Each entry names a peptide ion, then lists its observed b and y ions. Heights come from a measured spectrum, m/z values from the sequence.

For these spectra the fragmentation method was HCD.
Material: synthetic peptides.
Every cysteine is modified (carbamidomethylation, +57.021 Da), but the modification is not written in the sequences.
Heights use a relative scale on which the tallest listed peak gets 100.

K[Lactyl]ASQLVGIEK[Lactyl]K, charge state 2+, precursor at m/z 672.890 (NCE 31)
[1144.657, 17] "y10"
[1073.620, 42] "y9"
[998.552, 1] "b9"
[986.588, 11] "y8"
[858.529, 40] "y7"
[745.445, 60] "y6"
[699.404, 4] "b6"
[646.377, 100] "y5"
[600.335, 27] "b5"
[589.356, 5] "y4"
[487.251, 21] "b4"
[476.271, 51] "y3"
[435.258, 1] "b8(2+)"
[359.193, 31] "b3"
[347.229, 48] "y2"
[272.160, 94] "b2"
[147.113, 47] "y1"

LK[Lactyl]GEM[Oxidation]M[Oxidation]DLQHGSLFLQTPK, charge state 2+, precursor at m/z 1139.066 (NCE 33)
[1483.790, 9] "y13"
[1368.763, 14] "y12"
[1255.679, 8] "y11"
[1127.621, 39] "y10"
[990.562, 31] "y9"
[846.392, 7] "b14(2+)"
[733.424, 14] "y6"
[628.343, 15] "y11(2+)"
[586.356, 23] "y5"
[500.271, 12] "b4"
[473.272, 12] "y4"
[371.229, 13] "b3"
[345.213, 50] "y3"
[314.207, 42] "b2"
[244.166, 100] "y2"
[147.113, 23] "y1"

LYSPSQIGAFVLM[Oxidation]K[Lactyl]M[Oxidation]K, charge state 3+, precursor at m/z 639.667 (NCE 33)
[1241.663, 13] "y10"
[1128.579, 43] "y9"
[1071.558, 11] "y8"
[1000.521, 21] "y7"
[917.473, 18] "b9"
[853.452, 57] "y6"
[846.436, 13] "b8"
[777.407, 8] "y13(2+)"
[754.384, 100] "y5"
[685.365, 5] "y11(2+)"
[676.330, 33] "b6"
[641.300, 62] "y4"
[621.335, 24] "y10(2+)"
[494.264, 32] "y3"
[427.230, 8] "y6(2+)"
[377.696, 21] "y5(2+)"
[364.187, 20] "b3"
[294.148, 19] "y2"
[277.155, 64] "b2"
[147.113, 18] "y1"

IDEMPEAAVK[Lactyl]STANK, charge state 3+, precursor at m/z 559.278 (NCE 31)
[1090.574, 6] "y10"
[961.531, 13] "y9"
[956.439, 1] "b9"
[890.494, 29] "y8"
[819.457, 29] "y7"
[786.334, 9] "b7"
[720.389, 100] "y6"
[715.297, 18] "b6"
[594.317, 1] "y11(2+)"
[586.254, 11] "b5"
[520.273, 56] "y5"
[489.201, 23] "b4"
[433.241, 16] "y4"
[410.232, 17] "y7(2+)"
[360.698, 9] "y6(2+)"
[358.161, 64] "b3"
[332.193, 70] "y3"
[261.156, 86] "y2"
[229.118, 26] "b2"
[147.113, 92] "y1"
[131.081, 5] "y2(2+)"